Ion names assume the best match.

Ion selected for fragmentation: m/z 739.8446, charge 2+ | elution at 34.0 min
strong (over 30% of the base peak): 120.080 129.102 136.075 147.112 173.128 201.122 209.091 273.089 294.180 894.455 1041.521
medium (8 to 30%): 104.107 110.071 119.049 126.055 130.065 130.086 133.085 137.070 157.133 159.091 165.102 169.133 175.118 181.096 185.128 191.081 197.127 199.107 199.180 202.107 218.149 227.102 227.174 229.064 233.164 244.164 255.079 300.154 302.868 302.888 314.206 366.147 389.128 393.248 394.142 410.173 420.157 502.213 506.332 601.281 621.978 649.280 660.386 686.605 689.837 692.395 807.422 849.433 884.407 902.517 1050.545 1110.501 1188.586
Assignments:
  147.112 y1
  294.180 y2
  393.248 y3
  506.332 y4
  692.395 y6
  807.422 y7
  894.455 y8
  1041.521 y9
  1188.586 y10
  129.102 y1-18
  130.086 y1-17
  227.102 b2-64
  273.089 b2-18
  420.157 b3-18
  410.173 a3
  300.154 internal-GEL
  389.128 internal-SDGE
  120.080 immonium F
Interpretation: [Acetyl]-M[Oxidation]TFFSDGELVFK
Match probability: 85%
PTMs: acetylation on the N-terminus and oxidation on M1; Intensity explained: 41%; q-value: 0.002; From protein: Sarcalumenin (Srl, Q7TQ48); Position in protein: 357-368; Organism: Mus musculus

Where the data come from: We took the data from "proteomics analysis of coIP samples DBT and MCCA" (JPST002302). Species: Mus musculus. Sample conditions: genotype: wild type; treatment: anti-MCCA antibody pull-down. Peptides were generated by digestion with trypsin. The instrument was Q Exactive, and the fragmentation method was HCD.